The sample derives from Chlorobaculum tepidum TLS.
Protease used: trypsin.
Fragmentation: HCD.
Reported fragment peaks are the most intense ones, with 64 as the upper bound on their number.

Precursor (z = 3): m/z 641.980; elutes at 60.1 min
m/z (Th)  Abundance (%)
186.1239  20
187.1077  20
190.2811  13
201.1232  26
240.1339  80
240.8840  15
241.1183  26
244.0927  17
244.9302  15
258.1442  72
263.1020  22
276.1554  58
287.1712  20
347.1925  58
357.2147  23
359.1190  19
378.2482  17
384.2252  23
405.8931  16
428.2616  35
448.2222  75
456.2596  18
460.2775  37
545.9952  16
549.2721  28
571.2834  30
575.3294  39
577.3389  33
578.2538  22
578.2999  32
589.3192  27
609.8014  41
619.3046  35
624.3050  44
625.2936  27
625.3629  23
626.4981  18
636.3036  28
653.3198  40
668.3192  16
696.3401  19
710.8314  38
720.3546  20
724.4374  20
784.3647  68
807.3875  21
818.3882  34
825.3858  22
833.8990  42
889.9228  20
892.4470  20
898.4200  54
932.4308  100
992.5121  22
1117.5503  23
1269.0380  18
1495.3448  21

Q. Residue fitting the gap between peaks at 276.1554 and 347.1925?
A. The residue matching the gap of 71.0371 is alanine (A), residue mass 71.0371.

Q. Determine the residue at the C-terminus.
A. K = lysine.

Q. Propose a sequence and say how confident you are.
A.
  KEVFDTSGKNNDELAEK - almost certain

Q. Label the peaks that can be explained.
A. GK internal (186.1239) | b2-H2O (240.1339) | b2-NH3 (241.1183) | b2 (258.1442) | FD internal (263.1020) | y2 (276.1554) | y3 (347.1925) | b3 (357.2147) | NDE internal (359.1190) | y4 (460.2775) | y5 (589.3192) | b5 (619.3046) | precursor-NH3+++ (636.3036) | y12++ (653.3198) | b12++ (668.3192) | y13++ (710.8314) | b6 (720.3546) | y14++ (784.3647) | b7 (807.3875) | y7 (818.3882) | y15-NH3++ (825.3858) | y15++ (833.8990) | y16++ (898.4200) | y8 (932.4308) | b9 (992.5121) | y10 (1117.5503)

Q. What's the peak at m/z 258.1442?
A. Peak m/z 258.1442 -> b2: the first 2 residues (KE), charge 1+.

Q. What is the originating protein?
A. Carotenoid phi-ring synthase (crtU, Q8KFK3), residues 36 to 52.

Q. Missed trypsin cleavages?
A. After K1 and K9; 2 in total.